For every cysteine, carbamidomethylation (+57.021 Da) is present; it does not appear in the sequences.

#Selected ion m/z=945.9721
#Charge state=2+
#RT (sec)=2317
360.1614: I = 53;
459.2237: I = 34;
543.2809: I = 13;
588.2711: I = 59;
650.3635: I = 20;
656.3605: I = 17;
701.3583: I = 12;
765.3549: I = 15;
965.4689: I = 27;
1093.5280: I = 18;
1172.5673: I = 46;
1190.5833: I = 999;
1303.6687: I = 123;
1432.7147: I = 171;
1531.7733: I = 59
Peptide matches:
1) MVEVEIPQSLFEEQGR (prob. 0.90)
Modified residues: none; Chemical formula: C82H131N21O28S; Monoisotopic mass: 1889.9193 Da; Error: +5.5 ppm; Intensity explained: 97%; Cleavages seen: 7 of 15; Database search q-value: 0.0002; Protein's organism: Arabidopsis thaliana; Precursor neutral mass: 1889.930 Da; Residues whose order the peaks leave open: M1-E3, S9-L10, F11-R16
Explained peaks: b3 = 360.1614, b4 = 459.2237, b5 = 588.2711, b6 = 701.3583, y6 = 765.3549, y8 = 965.4689, y9 = 1093.5280, y10-H2O = 1172.5673, y10 = 1190.5833, y11 = 1303.6687, y12 = 1432.7147, y13 = 1531.7733

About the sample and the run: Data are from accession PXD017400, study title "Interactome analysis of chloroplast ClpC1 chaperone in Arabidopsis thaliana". In terms of species, the sample is from Arabidopsis thaliana. Sample details: material: rosette leaf, StrepTactin affinity eluate. enzyme=trypsin. Mass spectrometer used: Q Exactive.